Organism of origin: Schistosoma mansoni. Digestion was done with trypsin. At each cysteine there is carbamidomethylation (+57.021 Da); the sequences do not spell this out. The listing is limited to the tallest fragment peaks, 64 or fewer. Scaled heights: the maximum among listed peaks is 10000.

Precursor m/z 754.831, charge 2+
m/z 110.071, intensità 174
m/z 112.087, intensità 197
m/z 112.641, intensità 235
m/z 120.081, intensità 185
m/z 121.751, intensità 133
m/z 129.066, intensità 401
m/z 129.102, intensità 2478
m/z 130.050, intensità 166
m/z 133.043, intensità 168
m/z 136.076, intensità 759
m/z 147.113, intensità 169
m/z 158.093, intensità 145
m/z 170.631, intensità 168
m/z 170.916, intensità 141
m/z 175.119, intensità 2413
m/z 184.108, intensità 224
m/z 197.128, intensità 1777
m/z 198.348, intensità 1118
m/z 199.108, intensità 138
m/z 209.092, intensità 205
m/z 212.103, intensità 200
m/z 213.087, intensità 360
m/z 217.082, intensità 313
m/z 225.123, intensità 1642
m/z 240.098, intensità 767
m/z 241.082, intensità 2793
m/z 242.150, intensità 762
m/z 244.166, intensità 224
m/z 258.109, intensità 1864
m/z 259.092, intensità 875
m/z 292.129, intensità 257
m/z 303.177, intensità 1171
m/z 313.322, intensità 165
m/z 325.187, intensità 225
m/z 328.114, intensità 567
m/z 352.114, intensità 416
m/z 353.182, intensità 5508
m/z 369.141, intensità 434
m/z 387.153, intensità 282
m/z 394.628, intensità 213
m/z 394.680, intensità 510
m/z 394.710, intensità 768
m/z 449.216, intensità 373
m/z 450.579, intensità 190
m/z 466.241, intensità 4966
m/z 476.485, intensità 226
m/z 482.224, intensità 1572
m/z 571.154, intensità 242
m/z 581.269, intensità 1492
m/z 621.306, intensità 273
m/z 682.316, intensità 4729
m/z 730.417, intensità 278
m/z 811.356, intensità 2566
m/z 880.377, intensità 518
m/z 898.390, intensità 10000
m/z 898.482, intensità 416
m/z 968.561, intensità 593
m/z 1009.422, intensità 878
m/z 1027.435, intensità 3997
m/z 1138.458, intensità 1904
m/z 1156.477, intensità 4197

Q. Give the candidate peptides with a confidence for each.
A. (pyro)-QLQEESETDYQR
Estimated probability: 99%
Other possibilities: none found

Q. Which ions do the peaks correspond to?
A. R-NH3 immonium 112.087 | Y immonium 136.076 | y1-NH3 158.093 | y1 175.119 | a2 197.128 | internal ES 217.082 | b2 225.123 | internal QE-H2O 240.098 | internal EE-H2O 241.082 | internal LQ 242.150 | internal QE 258.109 | internal EE 259.092 | internal YQ 292.129 | y2 303.177 | a3 325.187 | b3 353.182 | internal QEE-H2O 369.141 | internal QEE 387.153 | y3-NH3 449.216 | y3 466.241 | b4 482.224 | y4 581.269 | y5 682.316 | y6 811.356 | y7-H2O 880.377 | y7 898.390 | y8-H2O 1009.422 | y8 1027.435 | y9-H2O 1138.458 | y9 1156.477

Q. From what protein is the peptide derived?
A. Large ribosomal subunit protein uL18 (A0A5K4FC15), residues 210 to 221.

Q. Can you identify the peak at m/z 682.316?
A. At m/z 682.316 the ion is y5, which denotes the last 5 residues (TDYQR), charge 1+.

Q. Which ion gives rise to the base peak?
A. m/z 898.390: y7, the last 7 residues (SETDYQR), charge 1+.